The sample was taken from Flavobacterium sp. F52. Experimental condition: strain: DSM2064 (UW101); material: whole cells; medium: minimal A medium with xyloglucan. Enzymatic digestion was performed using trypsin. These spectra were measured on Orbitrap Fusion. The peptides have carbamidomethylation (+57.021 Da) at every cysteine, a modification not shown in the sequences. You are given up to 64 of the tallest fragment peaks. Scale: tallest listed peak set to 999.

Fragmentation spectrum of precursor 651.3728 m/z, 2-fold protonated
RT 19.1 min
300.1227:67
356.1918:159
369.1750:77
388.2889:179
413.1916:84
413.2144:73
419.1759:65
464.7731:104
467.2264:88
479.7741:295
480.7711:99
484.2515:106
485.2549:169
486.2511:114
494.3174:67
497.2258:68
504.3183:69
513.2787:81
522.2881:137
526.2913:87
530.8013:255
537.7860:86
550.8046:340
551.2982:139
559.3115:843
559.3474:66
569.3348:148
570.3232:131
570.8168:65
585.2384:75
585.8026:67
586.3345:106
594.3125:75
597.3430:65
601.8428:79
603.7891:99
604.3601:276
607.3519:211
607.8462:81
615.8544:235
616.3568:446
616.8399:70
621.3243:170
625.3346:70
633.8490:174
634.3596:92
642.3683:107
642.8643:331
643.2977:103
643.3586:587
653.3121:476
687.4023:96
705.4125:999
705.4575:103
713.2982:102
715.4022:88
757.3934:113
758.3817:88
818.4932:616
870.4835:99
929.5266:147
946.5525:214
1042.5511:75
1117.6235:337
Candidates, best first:
1. ALGNQLTTDKLK, probability 85%
2. ALGNQLTTDKIK, probability 15%
These differ only by I and L, which have the same mass.
Modified residues: none; Monoisotopic mass: 1300.7351 Da; Precursor error: -3.1 ppm; Backbone bonds with an ion: 9 of 11; Measured neutral mass: 1300.731 Da
Labelled peaks under the best match: 356.1918 b4; 388.2889 y3; 413.2144 int(LGNQ); 464.7731 y8-H2O²⁺; 467.2264 b5-NH3; 484.2515 b5; 522.2881 y9-NH3²⁺; 530.8013 y9²⁺; 550.8046 y10-NH3²⁺; 559.3115 y10²⁺; 604.3601 y5; 615.8544 y11²⁺; 642.3683 precursor-H2O²⁺; 642.8643 precursor-NH3²⁺; 687.4023 y6-H2O; 705.4125 y6; 818.4932 y7; 929.5266 y8-NH3; 946.5525 y8; 1042.5511 b10; 1117.6235 y10